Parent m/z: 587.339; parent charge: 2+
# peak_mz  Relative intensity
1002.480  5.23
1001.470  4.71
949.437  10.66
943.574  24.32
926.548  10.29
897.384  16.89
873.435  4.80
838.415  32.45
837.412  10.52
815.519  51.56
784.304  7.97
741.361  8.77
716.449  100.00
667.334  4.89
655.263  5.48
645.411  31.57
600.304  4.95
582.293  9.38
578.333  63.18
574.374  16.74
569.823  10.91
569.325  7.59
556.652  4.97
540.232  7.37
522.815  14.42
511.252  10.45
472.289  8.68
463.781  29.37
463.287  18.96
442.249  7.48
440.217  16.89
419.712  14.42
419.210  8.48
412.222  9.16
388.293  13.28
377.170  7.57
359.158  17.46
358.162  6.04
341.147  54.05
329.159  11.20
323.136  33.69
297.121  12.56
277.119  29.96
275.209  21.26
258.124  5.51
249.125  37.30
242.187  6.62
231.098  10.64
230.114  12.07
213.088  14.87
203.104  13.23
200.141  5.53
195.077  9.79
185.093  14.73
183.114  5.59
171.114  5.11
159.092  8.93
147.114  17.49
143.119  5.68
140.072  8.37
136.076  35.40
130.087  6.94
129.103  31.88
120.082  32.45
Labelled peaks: {"y1": 147.114, "y2": 275.209, "y3": 388.293, "y4": 574.374, "y5": 645.411, "y6": 716.449, "y7": 815.519, "y8": 943.574, "y8²⁺": 472.289, "y9²⁺": 522.815, "b2": 231.098, "b3": 359.158, "b6": 600.304, "y1-H2O": 129.103, "y1-NH3": 130.087, "y8-NH3": 926.548, "y8-NH3²⁺": 463.781, "b2-H2O": 213.088, "b3-H2O": 341.147, "b4-H2O": 440.217, "b5-H2O": 511.252, "b6-H2O": 582.293, "a2": 203.104, "p-H2O²⁺": 578.333, "internal VA-CO": 143.119, "internal VA": 171.114, "internal TQ": 230.114, "internal LK": 242.187, "internal AW": 258.124, "internal AAWL": 442.249, "imm(W)": 159.092}
Suggested sequence: ETQVAAWLKK
Confidence: confident, 99%
Lower-ranked matches: n/a
Mods: none
Formula: C54H88N14O15
Matched intensity: 59%
Bond coverage: 9 of 9
Protein: HAUS augmin-like complex subunit 1 (HAUS1, Q96CS2)
Species: Homo sapiens
Residues whose order the peaks leave open: none

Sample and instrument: Species sampled: Homo sapiens. Proteins were proteolysed with trypsin. Method used for fragmentation: HCD.